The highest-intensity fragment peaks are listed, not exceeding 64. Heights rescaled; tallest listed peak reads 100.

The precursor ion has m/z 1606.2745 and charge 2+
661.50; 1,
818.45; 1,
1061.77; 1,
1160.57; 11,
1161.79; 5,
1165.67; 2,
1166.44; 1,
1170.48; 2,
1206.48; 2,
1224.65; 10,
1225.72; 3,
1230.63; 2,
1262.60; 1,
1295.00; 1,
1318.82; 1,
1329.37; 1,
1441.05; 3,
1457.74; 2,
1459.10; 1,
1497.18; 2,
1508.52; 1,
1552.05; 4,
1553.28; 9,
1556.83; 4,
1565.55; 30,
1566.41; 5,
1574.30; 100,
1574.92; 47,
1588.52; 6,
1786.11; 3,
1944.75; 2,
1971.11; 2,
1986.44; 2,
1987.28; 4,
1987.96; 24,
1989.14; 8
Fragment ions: 1224.65 [y11+]; 1457.74 [b11+]; 1786.11 [b14+]; 1987.96 [b16+]; 1225.72 [y11+ isotope]; 1989.14 [b16+ isotope]
Peptide call: (+26.02)-QLYEEEIRELQSQISDTSVVLSM(+15.99)DNSR
P(correct): 35%

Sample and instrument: The sample originates from Homo sapiens. CHAPS lysis, anti-NRBP1/2 or IgG immunoprecipitation on Protein G Dynabeads, 4–12% Bis-Tris gel, in-gel trypsin digestion; nanoLC C18 on LTQ Orbitrap XL (TOP5) or Orbitrap Elite (TOP25), data-dependent acquisition. Protease for the digest: trypsin. Low-resolution MS/MS; allow 0.5 m/z on fragment masses.